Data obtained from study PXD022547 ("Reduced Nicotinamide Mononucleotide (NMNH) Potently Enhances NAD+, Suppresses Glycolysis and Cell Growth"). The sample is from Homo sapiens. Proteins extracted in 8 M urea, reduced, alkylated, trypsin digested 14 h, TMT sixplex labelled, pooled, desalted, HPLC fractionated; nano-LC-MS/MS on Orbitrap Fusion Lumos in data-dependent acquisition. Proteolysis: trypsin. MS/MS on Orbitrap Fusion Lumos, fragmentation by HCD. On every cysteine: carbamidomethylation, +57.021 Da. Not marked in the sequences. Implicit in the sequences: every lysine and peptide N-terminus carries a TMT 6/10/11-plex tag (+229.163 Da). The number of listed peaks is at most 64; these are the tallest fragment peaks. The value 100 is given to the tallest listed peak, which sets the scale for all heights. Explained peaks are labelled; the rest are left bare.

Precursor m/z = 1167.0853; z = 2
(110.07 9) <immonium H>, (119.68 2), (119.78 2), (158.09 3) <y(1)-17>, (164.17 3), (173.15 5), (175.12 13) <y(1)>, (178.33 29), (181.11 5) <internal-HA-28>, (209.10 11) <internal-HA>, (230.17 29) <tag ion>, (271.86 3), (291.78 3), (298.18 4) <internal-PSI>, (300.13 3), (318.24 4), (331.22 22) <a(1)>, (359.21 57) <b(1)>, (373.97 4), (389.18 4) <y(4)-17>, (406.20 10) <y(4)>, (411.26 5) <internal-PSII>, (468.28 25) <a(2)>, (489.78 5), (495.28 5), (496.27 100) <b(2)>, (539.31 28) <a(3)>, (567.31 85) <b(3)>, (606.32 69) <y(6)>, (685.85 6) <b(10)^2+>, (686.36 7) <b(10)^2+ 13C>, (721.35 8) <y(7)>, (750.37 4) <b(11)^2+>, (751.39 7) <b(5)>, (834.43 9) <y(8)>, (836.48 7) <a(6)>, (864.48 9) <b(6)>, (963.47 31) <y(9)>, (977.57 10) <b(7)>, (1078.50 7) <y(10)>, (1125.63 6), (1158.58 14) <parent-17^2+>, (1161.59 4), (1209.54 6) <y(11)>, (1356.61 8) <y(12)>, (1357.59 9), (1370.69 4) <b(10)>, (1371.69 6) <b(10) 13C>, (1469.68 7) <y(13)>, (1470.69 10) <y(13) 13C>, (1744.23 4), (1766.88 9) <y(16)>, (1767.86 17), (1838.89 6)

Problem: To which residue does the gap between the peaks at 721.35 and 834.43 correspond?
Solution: Gap 113.08: leucine or isoleucine (L/I), residue mass 113.08.

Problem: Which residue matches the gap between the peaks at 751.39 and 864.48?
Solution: A difference of 113.09 is observed; it matches leucine or isoleucine (L/I), residue mass 113.08.

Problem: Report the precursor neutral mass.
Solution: The expression (m/z − 1.00728) × 2 evaluates to 2332.156 Da.

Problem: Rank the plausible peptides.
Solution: EHAPSIIFMDEIDSIGSSR, confident

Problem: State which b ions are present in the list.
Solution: b1, b2, b3, b5, b6, b7, b10 and b11.

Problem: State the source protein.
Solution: 26S proteasome regulatory subunit 8 (PSMC5, P62195), residues 240 to 258.